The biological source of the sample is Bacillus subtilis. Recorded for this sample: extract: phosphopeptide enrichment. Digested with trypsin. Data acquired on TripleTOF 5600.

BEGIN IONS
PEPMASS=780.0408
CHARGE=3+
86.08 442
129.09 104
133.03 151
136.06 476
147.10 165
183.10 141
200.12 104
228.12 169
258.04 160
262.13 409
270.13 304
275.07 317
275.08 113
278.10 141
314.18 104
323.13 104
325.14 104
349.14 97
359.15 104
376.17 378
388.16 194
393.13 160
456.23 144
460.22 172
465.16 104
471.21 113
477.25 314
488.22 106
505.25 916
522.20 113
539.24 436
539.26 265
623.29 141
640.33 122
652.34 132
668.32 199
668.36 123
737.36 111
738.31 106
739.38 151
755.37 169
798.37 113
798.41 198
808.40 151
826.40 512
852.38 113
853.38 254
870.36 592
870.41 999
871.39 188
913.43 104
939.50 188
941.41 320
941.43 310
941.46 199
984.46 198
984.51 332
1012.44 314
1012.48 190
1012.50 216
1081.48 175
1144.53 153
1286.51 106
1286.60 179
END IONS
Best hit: RGGAYYSDAAC(+57.02)NLISSIYNDK
Probability correct: 90%
Other candidates: none
Formula: C100H152N28O35S; Error: +13.3 ppm; Explained intensity: 34%; Bond coverage: 9 of 20; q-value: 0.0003; Precursor neutral mass: 2337.101 Da; Residues whose order the peaks leave open: R1-Y5, S7-D8, C11-N12, Y18-K21
Ion assignments: 359.15 y_3-17; 388.16 int C(+57.02)NL; 471.21 b_9^2; 477.25 a_5; 488.22 b_5-17; 505.25 b_5; 539.24 y_4; 652.34 y_5; 668.32 b_6; 738.31 b_7-17; 808.40 y_7-18; 826.40 y_7; 852.38 b_8-18; 870.36 b_8; 941.41 b_9; 984.46 a_10; 1012.44 b_10; 1286.51 b_12